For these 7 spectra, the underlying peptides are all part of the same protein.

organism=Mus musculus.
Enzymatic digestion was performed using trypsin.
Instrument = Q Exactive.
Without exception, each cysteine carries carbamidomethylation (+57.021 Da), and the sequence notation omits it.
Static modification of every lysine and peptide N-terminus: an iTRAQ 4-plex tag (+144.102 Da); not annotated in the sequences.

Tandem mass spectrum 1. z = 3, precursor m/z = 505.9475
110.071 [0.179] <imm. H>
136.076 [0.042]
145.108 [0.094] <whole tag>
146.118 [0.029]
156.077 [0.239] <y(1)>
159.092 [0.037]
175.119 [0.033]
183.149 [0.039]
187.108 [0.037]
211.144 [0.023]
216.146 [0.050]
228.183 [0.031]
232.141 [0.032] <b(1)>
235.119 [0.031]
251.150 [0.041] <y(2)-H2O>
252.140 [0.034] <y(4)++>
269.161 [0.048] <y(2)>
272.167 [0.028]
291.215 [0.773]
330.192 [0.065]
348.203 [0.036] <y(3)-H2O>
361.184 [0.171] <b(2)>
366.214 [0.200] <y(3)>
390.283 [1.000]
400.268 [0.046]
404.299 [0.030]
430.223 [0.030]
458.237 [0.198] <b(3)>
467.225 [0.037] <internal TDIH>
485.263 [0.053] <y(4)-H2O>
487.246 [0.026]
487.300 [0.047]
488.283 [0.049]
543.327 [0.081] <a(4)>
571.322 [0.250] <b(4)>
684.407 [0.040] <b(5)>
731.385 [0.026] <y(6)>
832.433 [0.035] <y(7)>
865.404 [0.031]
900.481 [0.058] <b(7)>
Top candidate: SEPILTDIHPLH
Match probability: 99%
Could also be: none

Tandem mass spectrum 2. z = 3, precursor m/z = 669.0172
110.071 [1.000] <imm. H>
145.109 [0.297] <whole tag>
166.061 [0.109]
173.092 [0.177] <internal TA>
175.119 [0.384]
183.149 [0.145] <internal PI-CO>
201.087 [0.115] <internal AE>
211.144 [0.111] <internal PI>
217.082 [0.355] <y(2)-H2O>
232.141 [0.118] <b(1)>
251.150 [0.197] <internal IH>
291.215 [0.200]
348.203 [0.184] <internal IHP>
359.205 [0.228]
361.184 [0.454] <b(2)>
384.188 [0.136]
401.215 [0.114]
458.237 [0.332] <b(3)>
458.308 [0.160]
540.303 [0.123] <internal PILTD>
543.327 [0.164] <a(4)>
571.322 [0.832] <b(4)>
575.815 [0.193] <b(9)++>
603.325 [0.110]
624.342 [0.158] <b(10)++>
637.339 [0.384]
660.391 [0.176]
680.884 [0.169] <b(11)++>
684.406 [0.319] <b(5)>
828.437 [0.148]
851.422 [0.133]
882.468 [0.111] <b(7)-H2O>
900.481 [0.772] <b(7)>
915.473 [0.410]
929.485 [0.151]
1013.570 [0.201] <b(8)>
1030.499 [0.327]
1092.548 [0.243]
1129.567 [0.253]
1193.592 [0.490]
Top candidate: SEPILTDIHPLHTTAES
Match probability: 99%
Could also be: none

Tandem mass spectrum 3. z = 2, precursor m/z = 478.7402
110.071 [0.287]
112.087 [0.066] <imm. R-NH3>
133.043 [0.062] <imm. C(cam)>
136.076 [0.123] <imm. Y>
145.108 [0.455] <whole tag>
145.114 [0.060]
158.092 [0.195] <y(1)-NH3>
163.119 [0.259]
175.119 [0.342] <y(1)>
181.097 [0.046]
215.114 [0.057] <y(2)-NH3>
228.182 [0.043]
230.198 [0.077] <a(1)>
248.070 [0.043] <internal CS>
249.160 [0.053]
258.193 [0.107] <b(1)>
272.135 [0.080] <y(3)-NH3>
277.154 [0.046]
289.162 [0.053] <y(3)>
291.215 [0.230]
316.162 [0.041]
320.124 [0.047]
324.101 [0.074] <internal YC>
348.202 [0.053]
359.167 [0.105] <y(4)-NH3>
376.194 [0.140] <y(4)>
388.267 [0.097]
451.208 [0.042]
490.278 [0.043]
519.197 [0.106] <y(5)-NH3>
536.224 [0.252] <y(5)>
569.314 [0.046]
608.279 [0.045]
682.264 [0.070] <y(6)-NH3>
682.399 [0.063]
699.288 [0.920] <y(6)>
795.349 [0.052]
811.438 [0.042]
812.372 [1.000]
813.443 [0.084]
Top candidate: IYCSGGR
Match probability: 99%
Could also be: none

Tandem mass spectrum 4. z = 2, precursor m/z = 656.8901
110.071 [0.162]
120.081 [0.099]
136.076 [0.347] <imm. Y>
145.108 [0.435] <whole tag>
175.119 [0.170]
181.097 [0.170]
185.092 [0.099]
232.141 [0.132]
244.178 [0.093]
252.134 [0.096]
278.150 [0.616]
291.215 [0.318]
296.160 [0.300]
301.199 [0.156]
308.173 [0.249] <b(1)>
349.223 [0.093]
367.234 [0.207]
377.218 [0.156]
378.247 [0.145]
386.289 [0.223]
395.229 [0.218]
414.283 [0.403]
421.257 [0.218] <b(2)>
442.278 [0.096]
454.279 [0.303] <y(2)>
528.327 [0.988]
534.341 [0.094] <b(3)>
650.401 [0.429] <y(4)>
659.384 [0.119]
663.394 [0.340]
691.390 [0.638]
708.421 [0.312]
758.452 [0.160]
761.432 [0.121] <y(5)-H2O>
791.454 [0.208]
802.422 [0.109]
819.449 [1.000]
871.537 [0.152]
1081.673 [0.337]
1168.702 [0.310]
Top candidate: YLIEPVKY
Match probability: 98%
Could also be: none

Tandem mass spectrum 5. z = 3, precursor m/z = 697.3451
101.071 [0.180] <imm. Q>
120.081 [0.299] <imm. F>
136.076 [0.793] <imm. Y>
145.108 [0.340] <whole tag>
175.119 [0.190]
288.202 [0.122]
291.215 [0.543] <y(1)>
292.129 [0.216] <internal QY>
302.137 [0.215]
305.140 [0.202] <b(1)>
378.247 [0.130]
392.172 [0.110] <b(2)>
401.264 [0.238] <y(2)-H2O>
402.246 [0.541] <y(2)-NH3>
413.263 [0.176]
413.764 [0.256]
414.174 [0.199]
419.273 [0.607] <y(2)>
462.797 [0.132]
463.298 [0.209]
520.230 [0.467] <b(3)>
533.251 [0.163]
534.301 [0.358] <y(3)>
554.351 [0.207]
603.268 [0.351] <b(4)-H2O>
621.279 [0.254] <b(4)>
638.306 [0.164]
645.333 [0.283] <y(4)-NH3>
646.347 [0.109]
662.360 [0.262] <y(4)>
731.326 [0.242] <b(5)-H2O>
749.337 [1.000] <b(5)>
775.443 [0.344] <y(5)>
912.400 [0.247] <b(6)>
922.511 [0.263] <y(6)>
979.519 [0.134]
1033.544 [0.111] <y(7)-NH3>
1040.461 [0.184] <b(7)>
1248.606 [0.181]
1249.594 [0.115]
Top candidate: CSQTQYQQFLQDQK
Match probability: 99%
Could also be: none

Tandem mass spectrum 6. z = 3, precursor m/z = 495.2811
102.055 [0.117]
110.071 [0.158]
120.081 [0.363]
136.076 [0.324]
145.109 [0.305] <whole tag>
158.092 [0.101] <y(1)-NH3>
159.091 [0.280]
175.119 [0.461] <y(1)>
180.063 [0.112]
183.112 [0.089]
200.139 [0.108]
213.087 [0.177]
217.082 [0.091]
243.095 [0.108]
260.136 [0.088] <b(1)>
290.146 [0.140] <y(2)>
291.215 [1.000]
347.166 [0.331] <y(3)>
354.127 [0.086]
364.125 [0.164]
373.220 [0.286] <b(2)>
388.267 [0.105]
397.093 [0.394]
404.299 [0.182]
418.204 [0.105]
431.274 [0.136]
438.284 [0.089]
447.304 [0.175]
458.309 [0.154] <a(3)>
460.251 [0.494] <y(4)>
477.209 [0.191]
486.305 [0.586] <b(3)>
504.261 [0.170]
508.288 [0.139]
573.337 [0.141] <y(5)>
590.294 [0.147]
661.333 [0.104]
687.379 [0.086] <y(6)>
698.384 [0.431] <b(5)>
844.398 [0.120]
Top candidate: DLLPDVNIIGN(+0.98)R
Match probability: 99%
Could also be: none

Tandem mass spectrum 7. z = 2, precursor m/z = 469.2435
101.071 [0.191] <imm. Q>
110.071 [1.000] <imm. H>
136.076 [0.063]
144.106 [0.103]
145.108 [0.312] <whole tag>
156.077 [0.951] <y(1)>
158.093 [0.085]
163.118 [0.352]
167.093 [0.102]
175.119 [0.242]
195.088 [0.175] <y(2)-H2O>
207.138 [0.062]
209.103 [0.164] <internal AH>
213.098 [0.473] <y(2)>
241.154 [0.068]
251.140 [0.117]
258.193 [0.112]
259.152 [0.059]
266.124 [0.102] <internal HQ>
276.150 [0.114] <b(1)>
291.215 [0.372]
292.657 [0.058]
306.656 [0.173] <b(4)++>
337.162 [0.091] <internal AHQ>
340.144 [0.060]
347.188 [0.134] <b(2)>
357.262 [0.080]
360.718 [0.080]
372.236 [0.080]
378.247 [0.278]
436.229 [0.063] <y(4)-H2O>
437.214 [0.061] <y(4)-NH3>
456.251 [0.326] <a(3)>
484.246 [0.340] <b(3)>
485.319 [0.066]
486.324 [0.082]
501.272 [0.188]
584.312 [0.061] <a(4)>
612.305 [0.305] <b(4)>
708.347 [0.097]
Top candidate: MAHQLGH
Match probability: 99%
Could also be: none

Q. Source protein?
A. Disintegrin and metalloproteinase domain-containing protein 7 (Adam7, O35227).

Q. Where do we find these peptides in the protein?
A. YLIEPVKY (140-147), DLLPDVNIIGNR (321-332), MAHQLGH (333-339), CSQTQYQQFLQDQK (372-385), IYCSGGR (558-564), SEPILTDIHPLH (724-735), SEPILTDIHPLHTTAES (724-740).

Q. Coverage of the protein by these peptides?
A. Sequence coverage: 65/789 residues, 8%.